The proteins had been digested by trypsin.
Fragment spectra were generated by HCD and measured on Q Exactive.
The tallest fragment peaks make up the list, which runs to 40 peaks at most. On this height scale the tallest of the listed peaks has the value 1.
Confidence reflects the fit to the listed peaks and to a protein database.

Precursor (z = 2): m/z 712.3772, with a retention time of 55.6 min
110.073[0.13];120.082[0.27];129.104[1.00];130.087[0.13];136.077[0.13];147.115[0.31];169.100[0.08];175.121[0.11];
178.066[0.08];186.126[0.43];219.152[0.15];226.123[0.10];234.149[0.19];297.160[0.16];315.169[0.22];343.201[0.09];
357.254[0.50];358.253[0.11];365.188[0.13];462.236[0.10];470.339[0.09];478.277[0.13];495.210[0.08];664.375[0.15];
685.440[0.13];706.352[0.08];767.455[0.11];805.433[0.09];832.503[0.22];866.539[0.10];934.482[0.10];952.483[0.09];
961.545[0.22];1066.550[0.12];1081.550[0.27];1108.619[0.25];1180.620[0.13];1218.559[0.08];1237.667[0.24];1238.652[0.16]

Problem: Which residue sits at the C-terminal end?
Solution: Arginine (R).

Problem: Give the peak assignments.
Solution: 175.121 is y1; 462.236 is y4; 805.433 is y7; 934.482 is y8; 1081.550 is y9; 1180.620 is y10; 343.201 is b3; 226.123 is b2-H2O; 120.082 is imm F

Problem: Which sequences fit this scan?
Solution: DKVFEVMLATDR, probability 0.98